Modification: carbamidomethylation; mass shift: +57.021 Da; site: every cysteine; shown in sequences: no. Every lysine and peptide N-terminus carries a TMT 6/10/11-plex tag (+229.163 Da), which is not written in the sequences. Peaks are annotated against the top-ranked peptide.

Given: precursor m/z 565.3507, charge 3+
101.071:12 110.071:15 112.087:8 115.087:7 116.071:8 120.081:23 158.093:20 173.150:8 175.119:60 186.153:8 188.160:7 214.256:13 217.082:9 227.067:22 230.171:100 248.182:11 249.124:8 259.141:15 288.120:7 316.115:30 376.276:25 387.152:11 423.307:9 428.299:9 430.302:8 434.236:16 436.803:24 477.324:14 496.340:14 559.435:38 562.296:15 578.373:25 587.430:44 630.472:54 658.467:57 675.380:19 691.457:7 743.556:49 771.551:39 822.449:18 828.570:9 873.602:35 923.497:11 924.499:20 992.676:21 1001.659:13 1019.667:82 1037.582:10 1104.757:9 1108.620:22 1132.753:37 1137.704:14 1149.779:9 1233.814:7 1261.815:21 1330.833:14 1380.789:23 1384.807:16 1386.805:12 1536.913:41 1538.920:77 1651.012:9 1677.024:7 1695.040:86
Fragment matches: cleaved tag at 230.171, b5 at 1019.667, y1 at 175.119, b2 at 658.467, a2 at 630.472, a3 at 743.556, b1 at 587.430, b3 at 771.551, a1 at 559.435, b6 at 1132.753, b4^2+ at 436.803, Imm-F at 120.081, y1-NH3 at 158.093, y6 at 675.380, y7 at 822.449, y4 at 434.236, y5 at 562.296, y2-NH3 at 259.141, b5-H2O at 1001.659, Imm-Q at 101.071, y8 at 923.497, a6 at 1104.757, int TF at 249.124, Imm-R-NH3 at 112.087
Leading candidate: KAITFLQSATR, probability 0.99
Modified residues: only the fixed ones; Calculated monoisotopic mass: 1693.0292 Da; Share of listed intensity explained: 52%; Bonds covered: 8 of 10; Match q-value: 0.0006; Residues the ladder does not order: S8-T10

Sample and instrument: Source species: Homo sapiens. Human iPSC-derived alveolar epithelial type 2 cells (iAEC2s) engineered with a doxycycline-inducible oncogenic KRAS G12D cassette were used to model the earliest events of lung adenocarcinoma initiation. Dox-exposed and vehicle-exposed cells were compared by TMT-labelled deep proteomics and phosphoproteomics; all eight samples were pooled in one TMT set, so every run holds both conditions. The sample: strain: iPSC line with NKX2-1 GFP and SFTPC tdTomato reporters; material: iPSC-derived alveolar epithelial type 2 cells; genotype: doxycycline-inducible KRAS G12D in AAVS1; extract: whole proteome; tmt mix: doxycycline vs vehicle. Proteins were proteolysed with trypsin. MS instrument: Q Exactive HF-X. The peak lists were processed by MaxQuant, which moves fragments of known charge to their 1+ m/z.